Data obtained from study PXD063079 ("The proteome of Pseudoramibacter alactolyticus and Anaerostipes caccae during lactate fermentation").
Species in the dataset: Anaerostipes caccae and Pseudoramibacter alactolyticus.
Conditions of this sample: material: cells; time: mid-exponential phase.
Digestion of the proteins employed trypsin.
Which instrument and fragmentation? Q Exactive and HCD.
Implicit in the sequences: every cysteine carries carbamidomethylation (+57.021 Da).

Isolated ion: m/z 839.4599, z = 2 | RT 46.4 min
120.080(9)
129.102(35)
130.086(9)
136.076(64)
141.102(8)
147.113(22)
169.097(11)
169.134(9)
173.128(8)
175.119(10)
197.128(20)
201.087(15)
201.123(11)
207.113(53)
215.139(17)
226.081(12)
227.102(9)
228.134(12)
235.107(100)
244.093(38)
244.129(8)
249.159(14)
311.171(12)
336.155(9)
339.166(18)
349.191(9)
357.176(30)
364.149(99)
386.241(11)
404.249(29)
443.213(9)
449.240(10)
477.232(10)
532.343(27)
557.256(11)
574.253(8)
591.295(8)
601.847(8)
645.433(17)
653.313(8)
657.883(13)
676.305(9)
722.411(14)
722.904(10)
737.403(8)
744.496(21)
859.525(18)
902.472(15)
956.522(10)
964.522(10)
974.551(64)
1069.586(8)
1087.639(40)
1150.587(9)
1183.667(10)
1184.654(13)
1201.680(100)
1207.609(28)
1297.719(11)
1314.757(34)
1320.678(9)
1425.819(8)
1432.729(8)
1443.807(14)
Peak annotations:
- y1+, 147.113
- y4+, 404.249
- y5+, 532.343
- y6+, 645.433
- y7+, 744.496
- y8+, 859.525
- y9+, 974.551
- y10+, 1087.639
- y11+, 1201.680
- y12+, 1314.757
- y12++, 657.883
- y13+, 1443.807
- y13++, 722.411
- b2+, 235.107
- b3+, 364.149
- b4+, 477.232
- b13+, 1432.729
- y1-H2O+, 129.102
- y1-NH3+, 130.086
- y4-H2O+, 386.241
- y11-H2O+, 1183.667
- y11-NH3+, 1184.654
- b5-NH3+, 574.253
- a2+, 207.113
- a3+, 336.155
- a4+, 449.240
- TV-CO internal, 173.128
- AE internal, 201.087
- TV internal, 201.123
- IN internal, 228.134
- EIN-H2O internal, 339.166
- EIN internal, 357.176
- LDDV internal, 443.213
- Y immonium, 136.076
Peptide matches:
#1 YAEINLDDVLKGTVK	99%
Mods: none | Elemental formula: C75H124N18O25 | Calculated mass: 1676.8985 Da | Precursor error: +4.0 ppm | Intensity explained: 73% | Cleavages seen: 12 of 14 | Species: Pseudoramibacter alactolyticus | Measured neutral mass: 1676.905 Da